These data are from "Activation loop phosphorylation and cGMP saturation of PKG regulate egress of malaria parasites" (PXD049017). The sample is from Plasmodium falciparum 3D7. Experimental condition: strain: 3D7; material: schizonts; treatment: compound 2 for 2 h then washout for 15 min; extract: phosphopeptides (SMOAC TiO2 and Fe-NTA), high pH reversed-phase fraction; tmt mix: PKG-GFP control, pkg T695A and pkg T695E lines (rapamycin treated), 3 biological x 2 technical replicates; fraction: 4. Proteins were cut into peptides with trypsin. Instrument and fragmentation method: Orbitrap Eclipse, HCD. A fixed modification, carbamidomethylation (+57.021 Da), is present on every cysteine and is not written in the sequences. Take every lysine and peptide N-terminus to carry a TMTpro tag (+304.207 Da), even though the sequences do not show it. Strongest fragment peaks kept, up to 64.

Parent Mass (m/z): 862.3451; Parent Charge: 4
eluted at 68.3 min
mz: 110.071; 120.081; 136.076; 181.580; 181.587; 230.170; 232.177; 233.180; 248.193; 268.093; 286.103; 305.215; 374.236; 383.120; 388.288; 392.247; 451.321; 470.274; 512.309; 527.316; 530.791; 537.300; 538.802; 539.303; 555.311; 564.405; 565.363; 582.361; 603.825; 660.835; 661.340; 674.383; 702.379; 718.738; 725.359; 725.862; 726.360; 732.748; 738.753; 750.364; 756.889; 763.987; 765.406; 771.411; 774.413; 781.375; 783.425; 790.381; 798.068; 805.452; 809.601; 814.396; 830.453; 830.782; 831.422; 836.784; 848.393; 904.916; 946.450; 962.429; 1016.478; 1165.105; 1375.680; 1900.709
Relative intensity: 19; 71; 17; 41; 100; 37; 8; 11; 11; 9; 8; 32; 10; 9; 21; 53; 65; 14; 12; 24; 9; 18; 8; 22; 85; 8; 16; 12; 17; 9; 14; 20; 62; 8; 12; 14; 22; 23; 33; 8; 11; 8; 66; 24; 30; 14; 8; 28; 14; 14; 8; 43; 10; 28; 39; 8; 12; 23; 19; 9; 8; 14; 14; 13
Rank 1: SYFEDS(ph)ES(ph)DDNDEEDEHRNSMK
Confidence: confident, 99%
PTMs: phosphorylation on S6 and phosphorylation on S8 | Formula: C122[13C]14H204N32[15N]4O62P2S | Theoretical neutral mass: 3445.3464 Da | Error: +1.4 ppm | Share of listed intensity explained: 43% | Cleavages seen: 11 of 21 | Protein's organism: Plasmodium falciparum
Interpreted peaks: imm(H) (110.071), imm(F) (120.081), imm(Y) (136.076), whole tag (305.215), b1+ (392.247), y1+ (451.321), y5++ (470.274), a2+ (527.316), b2-H2O+ (537.300), y6++ (538.802), b2+ (555.311), y2+ (582.361), y8++ (660.835), y8++ iso1 (661.340), a3+ (674.383), b3+ (702.379), y9++ (725.359), y9++ iso1 (725.862), y9++ iso2 (726.360), b4+ (831.422), b5+ (946.450)